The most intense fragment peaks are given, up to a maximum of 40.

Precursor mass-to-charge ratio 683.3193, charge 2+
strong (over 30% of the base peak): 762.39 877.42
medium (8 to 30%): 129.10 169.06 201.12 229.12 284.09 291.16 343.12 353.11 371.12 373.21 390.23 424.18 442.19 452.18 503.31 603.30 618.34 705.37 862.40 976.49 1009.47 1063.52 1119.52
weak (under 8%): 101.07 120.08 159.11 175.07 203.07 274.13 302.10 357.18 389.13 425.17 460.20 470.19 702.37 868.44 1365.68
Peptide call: VEQFC[Carbamidomethyl]VTEPEK (confidence 99%)
Modified residues: carbamidomethylation on C5
Calculated monoisotopic mass: 1364.6282 Da
Error: -3.1 ppm
Explained intensity: 22%
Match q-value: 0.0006
Protein match: serine--tRNA ligase (SMACR_07013, A0A8S8ZA81)
Location: 303-313
Organism: Sordaria macrospora
Neutral mass: 1364.624 Da
Residues whose order the peaks leave open: V1-E2, T7-E8, P9-K11
Fragment ions: [(373.21, "y_3"), (603.30, "y_5"), (702.37, "y_6"), (862.40, "y_7"), (1009.47, "y_8"), (229.12, "b_2"), (357.18, "b_3"), (129.10, "y_1-H2O"), (1119.52, "y_9-H2O"), (201.12, "a_2"), (101.07, "imm. Q"), (120.08, "imm. F")]

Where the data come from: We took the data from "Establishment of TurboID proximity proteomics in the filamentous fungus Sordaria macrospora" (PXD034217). Biological source: Sordaria macrospora. Proteins were proteolysed with trypsin. The mass spectrometer used for acquisition was Q Exactive HF. Fragment peaks have been charge-reduced to 1+ wherever their charge could be determined.